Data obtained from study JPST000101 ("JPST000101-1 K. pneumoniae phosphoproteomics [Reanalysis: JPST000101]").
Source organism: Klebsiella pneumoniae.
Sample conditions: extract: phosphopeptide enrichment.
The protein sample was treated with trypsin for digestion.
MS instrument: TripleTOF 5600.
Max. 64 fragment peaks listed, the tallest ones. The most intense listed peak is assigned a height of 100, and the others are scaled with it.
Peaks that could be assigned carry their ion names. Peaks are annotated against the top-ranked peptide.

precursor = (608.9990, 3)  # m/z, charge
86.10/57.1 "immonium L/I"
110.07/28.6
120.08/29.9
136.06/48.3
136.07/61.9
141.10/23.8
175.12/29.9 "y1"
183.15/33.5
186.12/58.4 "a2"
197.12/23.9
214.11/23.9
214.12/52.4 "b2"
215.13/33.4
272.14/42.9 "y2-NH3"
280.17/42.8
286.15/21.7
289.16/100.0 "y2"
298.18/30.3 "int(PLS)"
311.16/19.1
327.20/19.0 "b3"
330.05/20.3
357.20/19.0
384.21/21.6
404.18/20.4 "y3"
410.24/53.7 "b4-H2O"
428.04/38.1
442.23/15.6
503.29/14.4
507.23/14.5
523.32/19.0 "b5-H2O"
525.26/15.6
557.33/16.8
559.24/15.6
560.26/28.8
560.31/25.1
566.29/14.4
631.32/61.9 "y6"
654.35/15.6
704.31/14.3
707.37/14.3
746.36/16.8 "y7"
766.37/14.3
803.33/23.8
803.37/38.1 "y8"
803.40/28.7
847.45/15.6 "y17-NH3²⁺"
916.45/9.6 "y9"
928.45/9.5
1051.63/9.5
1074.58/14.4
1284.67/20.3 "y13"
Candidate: NVITIPLSALGDAVGDNR
Match probability: 99%
Runners-up: nothing close
Molecular formula: C78H133N23O27; Calculated mass: 1823.9741 Da; Mass error: +0.6 ppm; Intensity explained: 45%; Cleavages seen: 10 of 17; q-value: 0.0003; Protein: Accessory protein to ABC-type macrolide transport protein MacB (macA, A6T6X6); Position in protein: 305-322